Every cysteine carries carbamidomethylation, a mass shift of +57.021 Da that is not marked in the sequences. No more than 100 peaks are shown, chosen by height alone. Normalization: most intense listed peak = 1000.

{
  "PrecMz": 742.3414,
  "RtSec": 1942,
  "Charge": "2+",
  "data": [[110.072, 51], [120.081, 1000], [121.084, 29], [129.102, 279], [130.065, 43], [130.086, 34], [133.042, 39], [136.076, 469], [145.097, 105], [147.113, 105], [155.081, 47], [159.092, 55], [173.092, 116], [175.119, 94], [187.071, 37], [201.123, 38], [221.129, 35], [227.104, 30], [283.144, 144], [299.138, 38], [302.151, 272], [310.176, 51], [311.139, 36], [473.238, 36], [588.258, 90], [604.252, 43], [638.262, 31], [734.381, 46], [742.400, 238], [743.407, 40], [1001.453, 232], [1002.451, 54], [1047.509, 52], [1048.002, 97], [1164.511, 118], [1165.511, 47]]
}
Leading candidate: ATFYGEQVDYYK
Confidence: 0.99
Monoisotopic mass: 1482.6667 Da
Bond coverage: 7 of 11
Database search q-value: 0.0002
Neutral mass: 1482.668 Da
Order taken from the database: A1-T2, G5-V8
Assignments: 120.081 is Imm-F, 121.084 is Imm-F iso1, 129.102 is y1-H2O, 130.086 is y1-NH3, 136.076 is Imm-Y, 145.097 is a2, 147.113 is y1, 155.081 is b2-H2O, 173.092 is b2, 187.071 is internal GE, 283.144 is internal FY-CO, 302.151 is b3-H2O, 310.176 is y2, 311.139 is internal FY, 473.238 is y3, 588.258 is y4, 1001.453 is y8, 1002.451 is y8 iso1, 1164.511 is y9, 1165.511 is y9 iso1

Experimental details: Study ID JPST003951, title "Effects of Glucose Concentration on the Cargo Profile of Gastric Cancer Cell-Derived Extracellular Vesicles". The sample was taken from Mus musculus. Sample details: strain: GAN-KP gastric cancer cells; material: extracellular vesicles from conditioned medium. Proteolysis: trypsin. Acquisition instrument: Q Exactive.